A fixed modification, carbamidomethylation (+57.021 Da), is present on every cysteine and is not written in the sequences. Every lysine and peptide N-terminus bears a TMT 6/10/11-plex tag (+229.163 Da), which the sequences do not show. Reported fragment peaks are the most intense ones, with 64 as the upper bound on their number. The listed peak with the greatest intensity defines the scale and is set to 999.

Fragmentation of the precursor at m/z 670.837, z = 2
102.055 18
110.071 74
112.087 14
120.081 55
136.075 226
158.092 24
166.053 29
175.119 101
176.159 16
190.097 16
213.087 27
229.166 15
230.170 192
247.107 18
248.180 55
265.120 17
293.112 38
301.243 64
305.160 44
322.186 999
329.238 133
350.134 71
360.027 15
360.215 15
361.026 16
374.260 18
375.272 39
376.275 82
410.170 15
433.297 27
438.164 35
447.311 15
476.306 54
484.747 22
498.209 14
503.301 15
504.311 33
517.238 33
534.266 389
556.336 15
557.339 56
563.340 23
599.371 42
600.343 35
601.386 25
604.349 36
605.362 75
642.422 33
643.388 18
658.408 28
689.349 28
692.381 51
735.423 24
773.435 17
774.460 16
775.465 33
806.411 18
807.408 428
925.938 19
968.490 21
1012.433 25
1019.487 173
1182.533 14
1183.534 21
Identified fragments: y1 (175.119), y2 (322.186), y4 (534.266), y8 (1012.433), b1 (329.238), b2 (476.306), b3 (563.340), b4 (692.381), b5 (807.408), b7 (1019.487), y1-NH3 (158.092), y2-NH3 (305.160), y4-NH3 (517.238), y8-NH3^2 (498.209), a1 (301.243), DP internal (213.087), E immonium (102.055), R-NH3 immonium (112.087), F immonium (120.081), cleaved tag (230.170)
Best candidate: VFSEDPDFR, confident, 99%
Modifications: only the fixed ones; Explained intensity: 66%; Bond coverage: 7 of 8; Precursor neutral mass: 1339.659 Da

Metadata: In terms of species, the sample is from Oceanidesulfovibrio marinus. Recorded for this sample: run type: fraction series; strain: CS1; material: cells. The protease here was trypsin. Fragmentation was carried out by HCD, with Q Exactive Plus as the instrument.